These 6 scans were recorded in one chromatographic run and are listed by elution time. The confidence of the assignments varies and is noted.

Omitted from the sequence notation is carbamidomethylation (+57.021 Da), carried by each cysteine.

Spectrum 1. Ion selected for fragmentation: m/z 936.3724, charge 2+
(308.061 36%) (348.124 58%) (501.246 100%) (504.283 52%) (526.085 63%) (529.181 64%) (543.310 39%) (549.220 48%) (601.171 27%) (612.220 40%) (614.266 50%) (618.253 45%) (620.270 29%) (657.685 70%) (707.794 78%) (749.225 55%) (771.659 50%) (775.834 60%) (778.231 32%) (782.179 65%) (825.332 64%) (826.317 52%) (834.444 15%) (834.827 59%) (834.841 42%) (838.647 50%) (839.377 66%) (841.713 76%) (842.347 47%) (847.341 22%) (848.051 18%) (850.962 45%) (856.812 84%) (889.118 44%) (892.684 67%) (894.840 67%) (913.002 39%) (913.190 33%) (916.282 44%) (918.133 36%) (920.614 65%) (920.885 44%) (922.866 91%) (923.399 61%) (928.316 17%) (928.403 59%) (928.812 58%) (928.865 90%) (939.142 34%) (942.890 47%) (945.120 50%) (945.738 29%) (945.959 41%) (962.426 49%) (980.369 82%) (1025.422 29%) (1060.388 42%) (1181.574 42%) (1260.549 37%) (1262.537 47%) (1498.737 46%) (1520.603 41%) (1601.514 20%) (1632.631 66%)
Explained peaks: none
Candidate: no reliable match

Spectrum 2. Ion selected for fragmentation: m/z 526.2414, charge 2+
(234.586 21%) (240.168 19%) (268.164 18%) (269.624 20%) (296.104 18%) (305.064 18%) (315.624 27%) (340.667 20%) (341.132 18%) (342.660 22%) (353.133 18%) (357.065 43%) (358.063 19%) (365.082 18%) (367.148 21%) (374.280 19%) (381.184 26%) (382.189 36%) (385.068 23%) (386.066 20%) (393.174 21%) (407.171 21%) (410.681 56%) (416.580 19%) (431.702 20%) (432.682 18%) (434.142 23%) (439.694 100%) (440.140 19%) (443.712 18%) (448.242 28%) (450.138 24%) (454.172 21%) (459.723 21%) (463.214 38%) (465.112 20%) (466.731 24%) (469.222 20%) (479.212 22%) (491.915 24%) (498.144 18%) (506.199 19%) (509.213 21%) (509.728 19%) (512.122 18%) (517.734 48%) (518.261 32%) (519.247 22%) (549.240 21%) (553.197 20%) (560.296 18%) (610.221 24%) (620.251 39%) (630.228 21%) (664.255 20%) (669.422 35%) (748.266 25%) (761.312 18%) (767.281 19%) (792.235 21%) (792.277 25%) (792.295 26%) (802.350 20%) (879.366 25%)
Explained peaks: none
Candidate: unassigned

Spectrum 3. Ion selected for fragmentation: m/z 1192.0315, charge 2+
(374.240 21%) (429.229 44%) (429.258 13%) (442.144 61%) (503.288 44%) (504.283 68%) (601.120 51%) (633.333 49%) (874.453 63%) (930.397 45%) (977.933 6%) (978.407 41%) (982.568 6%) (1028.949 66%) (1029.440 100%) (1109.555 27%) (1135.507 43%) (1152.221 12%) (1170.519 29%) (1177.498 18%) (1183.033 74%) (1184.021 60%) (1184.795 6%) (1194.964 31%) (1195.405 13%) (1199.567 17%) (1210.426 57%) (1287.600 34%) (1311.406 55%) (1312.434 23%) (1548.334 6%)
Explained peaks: 374.240 y3, 503.288 y4, 977.933 y16 2+, 1135.507 y19 2+, 429.229 b4, 874.453 y7-H2O, 1183.033 p-H2O 2+
Candidate: IVDTPCNEMNTDTFLEEINK, 60%; else another sequence or form, 40%

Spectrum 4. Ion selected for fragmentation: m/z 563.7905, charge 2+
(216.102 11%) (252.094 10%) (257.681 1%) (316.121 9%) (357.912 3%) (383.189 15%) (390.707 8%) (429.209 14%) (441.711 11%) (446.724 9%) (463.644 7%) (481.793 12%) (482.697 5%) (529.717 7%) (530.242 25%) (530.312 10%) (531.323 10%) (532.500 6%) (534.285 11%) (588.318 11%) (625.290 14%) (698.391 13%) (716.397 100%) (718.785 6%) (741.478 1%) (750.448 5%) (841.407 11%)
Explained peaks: none
Candidate: no confident match

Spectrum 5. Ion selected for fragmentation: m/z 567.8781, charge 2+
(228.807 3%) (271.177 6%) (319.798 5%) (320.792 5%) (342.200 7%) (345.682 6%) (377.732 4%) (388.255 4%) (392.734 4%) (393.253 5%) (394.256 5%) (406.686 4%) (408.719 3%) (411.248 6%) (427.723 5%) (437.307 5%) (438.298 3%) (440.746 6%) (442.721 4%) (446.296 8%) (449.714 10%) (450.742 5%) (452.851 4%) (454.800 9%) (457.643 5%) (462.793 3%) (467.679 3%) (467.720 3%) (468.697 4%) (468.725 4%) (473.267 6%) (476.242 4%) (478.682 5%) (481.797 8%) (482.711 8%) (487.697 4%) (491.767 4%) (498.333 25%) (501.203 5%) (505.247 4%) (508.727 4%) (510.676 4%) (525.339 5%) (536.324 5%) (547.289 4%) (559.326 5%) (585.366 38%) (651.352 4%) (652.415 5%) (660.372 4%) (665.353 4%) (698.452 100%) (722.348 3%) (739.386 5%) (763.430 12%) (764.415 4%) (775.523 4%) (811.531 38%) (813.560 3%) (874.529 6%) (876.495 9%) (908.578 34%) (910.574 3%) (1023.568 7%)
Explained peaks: 498.333 y4, 585.366 y5, 698.452 y6, 811.531 y7, 908.578 y8, 454.800 y8 2+, 437.307 b4, 271.177 y2-NH3
Candidate: ILPLLSPLLR, 95%
Chemical formula: C55H99N13O12
Monoisotopic mass: 1133.7536 Da

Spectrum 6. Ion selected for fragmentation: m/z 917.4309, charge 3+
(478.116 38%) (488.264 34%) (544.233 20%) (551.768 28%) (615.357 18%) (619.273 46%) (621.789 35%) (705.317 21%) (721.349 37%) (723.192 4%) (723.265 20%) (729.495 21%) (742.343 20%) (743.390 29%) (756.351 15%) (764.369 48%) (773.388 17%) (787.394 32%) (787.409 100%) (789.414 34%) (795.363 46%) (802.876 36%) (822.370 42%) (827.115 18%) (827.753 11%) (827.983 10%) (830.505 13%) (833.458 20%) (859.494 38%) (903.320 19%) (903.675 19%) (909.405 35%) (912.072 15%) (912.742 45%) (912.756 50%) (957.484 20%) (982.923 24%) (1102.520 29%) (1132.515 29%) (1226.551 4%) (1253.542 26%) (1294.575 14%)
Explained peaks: none
Candidate: not identified

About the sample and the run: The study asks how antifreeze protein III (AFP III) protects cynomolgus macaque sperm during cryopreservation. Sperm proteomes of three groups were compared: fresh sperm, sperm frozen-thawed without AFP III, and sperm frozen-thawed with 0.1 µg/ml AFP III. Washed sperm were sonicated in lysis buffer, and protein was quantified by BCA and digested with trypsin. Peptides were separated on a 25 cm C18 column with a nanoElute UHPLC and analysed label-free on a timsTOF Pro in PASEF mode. The sample: organism: Macaca fascicularis; material: sperm. Cleavage enzyme: trypsin. Instrument of acquisition: timsTOF Pro.